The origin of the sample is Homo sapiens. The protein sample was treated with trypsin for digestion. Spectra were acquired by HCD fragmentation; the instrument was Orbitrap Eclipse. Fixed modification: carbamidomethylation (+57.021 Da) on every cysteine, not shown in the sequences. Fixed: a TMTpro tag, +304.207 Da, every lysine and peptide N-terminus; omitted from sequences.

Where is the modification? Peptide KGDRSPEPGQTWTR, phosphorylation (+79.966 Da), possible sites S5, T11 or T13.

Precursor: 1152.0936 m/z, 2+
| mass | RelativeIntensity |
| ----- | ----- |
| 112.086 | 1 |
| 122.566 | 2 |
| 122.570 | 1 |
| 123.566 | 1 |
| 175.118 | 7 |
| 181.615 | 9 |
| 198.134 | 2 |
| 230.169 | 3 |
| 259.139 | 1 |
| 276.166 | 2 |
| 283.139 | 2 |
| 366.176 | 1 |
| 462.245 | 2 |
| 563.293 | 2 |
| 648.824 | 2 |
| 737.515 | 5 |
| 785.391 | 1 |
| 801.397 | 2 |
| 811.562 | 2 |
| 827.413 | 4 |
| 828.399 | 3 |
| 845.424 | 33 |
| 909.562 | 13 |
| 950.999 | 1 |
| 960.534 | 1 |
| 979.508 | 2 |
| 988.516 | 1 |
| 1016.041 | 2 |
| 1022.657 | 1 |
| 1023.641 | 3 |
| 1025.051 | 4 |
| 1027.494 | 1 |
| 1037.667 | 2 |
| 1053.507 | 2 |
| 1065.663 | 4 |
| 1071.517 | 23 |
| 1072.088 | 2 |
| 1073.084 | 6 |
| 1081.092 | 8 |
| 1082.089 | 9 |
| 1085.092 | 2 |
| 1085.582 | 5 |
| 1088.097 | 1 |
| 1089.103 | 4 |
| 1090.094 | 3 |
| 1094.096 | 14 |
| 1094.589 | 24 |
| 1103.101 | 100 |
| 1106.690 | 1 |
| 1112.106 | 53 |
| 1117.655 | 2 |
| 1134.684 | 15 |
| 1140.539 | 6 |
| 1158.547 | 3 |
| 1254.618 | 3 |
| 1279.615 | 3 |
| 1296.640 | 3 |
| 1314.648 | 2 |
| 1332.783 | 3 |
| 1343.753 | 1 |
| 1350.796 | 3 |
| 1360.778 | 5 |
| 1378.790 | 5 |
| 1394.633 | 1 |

The position is S5, as in KGDRS(+79.97)PEPGQTWTR. Fits S5, not T11: y4 at 563.293, y7 at 845.424 and y9 at 1071.517. Localization to S5 is in line with y3 at 462.245, y7 at 845.424 and y9 at 1071.517; localization to T13 is not.

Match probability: 0.99
Peak labels:
m/z 1103.101: prec-H3PO4++
m/z 845.424: y7
m/z 1071.517: y9
m/z 1134.684: b5-H3PO4
m/z 909.562: b3
m/z 175.118: y1
m/z 1140.539: y10-H3PO4
m/z 1360.778: b7-H3PO4
m/z 737.515: b1
m/z 1065.663: b4
m/z 827.413: y7-H2O
m/z 1296.640: y11-H3PO4
m/z 828.399: y7-NH3
m/z 462.245: y3
m/z 276.166: y2
m/z 563.293: y4
m/z 1016.041: b13-H3PO4++
m/z 283.139: int PGQ
m/z 1053.507: y9-H2O
m/z 1037.667: a4
m/z 648.824: y11-H3PO4++
m/z 112.086: immonium R-NH3
m/z 259.139: y2-NH3